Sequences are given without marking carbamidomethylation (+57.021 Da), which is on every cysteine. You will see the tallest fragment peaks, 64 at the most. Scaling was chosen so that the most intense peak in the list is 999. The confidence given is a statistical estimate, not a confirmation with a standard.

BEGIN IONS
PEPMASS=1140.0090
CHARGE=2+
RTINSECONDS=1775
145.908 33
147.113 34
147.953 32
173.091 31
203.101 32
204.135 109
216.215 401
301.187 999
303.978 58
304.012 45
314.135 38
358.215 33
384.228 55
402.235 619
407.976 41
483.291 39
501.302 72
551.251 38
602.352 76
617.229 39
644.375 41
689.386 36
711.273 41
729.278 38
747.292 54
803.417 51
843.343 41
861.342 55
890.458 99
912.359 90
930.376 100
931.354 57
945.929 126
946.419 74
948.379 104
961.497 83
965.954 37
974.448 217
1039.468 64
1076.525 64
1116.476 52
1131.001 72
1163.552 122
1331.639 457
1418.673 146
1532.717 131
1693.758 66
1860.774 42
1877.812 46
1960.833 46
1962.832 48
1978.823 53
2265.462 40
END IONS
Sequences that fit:
* TTEGPTCNSPASDASNSTVTPGK | firm
Modifications: only the fixed ones | Chemical formula: C90H147N27O40S | Calculated monoisotopic mass: 2278.0019 Da | Error: +0.7 ppm | Share of listed intensity explained: 78% | Bonds covered: 18 of 22 | Residues the ladder does not order: P5-C7, P10-A11
Assigned peaks:
y1	147.113
b2	203.101
y2	204.135
y3	301.187
b3-H2O	314.135
y4-H2O	384.228
y4	402.235
y5-H2O	483.291
y5	501.302
y6	602.352
y7	689.386
b7-H2O	729.278
b7	747.292
y8	803.417
b8-H2O	843.343
b8	861.342
y9	890.458
b9-H2O	930.376
b9-NH3	931.354
y19(2+)	945.929
b9	948.379
y10	961.497
y20(2+)	974.448
y11	1076.525
b11	1116.476
parent-H2O(2+)	1131.001
y12	1163.552
y14	1331.639
y15	1418.673
y16	1532.717
b19-NH3	1860.774
b19	1877.812
b20-H2O	1960.833
b20	1978.823

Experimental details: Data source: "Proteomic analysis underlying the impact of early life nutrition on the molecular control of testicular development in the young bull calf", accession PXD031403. The sample derives from Bos taurus. Conditions of this sample: material: testes parenchyma. Proteolysis was carried out with trypsin. Note that the data were acquired on Q Exactive with HCD fragmentation.